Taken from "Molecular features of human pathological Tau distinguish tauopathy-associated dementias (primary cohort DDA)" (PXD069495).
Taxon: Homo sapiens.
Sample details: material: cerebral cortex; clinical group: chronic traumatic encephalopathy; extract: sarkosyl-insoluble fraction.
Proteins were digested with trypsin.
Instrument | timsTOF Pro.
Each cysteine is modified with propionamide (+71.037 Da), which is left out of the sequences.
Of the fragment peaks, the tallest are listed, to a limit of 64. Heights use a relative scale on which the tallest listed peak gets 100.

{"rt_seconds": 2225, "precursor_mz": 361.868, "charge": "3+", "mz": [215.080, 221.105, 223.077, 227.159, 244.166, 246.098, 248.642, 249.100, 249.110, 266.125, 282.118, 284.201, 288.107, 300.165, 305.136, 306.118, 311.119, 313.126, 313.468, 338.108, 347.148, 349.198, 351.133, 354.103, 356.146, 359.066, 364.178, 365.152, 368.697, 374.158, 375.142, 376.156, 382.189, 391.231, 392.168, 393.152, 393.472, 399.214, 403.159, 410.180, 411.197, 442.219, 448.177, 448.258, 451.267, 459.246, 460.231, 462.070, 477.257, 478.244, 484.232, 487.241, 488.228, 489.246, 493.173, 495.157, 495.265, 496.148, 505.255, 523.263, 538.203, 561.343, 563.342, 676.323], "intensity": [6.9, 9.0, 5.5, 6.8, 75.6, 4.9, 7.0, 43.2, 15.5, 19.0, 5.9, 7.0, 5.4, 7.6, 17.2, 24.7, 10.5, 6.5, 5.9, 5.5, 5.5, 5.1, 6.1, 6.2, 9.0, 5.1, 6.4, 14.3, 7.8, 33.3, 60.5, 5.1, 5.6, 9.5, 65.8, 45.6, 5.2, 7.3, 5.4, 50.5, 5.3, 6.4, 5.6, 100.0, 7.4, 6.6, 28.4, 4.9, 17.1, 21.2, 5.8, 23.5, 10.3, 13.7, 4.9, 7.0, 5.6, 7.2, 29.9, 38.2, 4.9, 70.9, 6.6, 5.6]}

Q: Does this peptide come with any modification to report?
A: Modifications to report: none.

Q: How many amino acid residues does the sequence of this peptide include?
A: Peptide length = 10 residues.

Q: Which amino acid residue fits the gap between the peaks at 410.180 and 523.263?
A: Delta = 113.083; match: leucine or isoleucine (L/I) (residue mass 113.084).

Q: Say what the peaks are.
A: 244.17 is y2; 249.10 is b2-NH3; 266.13 is b2; 282.12 is HGS internal; 305.14 is b3-H2O; 306.12 is b3-NH3; 391.23 is y3; 392.17 is b4-H2O; 393.15 is b4-NH3; 410.18 is b4; 448.26 is y4; 495.27 is a5; 505.26 is b5-H2O; 523.26 is b5; 561.34 is y5

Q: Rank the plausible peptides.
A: {"QHGSILGFPK": "99%"}

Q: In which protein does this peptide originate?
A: Glutamate dehydrogenase 2, mitochondrial (GLUD2, P49448), residues 354 to 363; number of other genes with the same peptide: 1.

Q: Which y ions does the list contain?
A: y2, y3, y4 and y5.

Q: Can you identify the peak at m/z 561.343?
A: m/z: 561.343 | Ion: y5 | Description: the last 5 residues (LGFPK), charge 1+